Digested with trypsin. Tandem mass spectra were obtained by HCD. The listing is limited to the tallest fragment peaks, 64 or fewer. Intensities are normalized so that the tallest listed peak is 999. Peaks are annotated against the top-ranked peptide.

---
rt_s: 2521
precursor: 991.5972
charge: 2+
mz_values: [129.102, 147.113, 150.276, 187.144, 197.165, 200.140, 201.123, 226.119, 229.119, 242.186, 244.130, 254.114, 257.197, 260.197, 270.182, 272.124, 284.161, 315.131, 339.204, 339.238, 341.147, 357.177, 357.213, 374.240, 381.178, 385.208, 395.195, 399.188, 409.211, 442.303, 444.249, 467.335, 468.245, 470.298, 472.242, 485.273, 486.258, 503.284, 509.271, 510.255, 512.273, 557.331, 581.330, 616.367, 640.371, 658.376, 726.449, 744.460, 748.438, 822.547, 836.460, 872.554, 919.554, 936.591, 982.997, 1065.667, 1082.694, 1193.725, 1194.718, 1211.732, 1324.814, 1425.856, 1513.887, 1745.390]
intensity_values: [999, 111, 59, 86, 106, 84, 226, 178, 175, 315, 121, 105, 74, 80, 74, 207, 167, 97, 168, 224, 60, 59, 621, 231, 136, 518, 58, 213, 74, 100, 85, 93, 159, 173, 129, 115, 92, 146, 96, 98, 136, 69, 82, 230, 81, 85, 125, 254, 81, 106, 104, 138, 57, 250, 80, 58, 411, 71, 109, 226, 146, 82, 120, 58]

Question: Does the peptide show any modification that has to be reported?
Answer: No, nothing to report.

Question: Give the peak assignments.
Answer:
147.113: y1
260.197: y2
374.240: y3
503.284: y4
616.367: y5
744.460: y6
872.554: y7
1082.694: y9
1211.732: y10
1324.814: y11
1425.856: y12
242.186: b2
357.213: b3
470.298: b4
557.331: b5
658.376: b6
129.102: y1-H2O
485.273: y4-H2O
486.258: y4-NH3
726.449: y6-H2O
1065.667: y9-NH3
1193.725: y10-H2O
1194.718: y10-NH3
748.438: y13-NH3++
339.204: b3-H2O
640.371: b6-H2O
442.303: a4
201.123: LS internal
229.119: DL internal
244.130: KD internal
257.197: KK internal
339.238: PLK internal
357.177: LEN internal
467.335: PLKK internal

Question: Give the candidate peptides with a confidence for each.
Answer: IKDLSTIEPLKKLENLK
Reliability: confident

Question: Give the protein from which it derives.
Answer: Acidic leucine-rich nuclear phosphoprotein 32 family member A (ANP32A, P39687), residues 100 to 116.

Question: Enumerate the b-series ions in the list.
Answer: b2, b3, b4, b5 and b6.

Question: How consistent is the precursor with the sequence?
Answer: The calculated m/z is 991.5984, so the error is -1.3 ppm.

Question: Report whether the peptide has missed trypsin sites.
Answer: The peptide has 3, after K2, K11 and K12.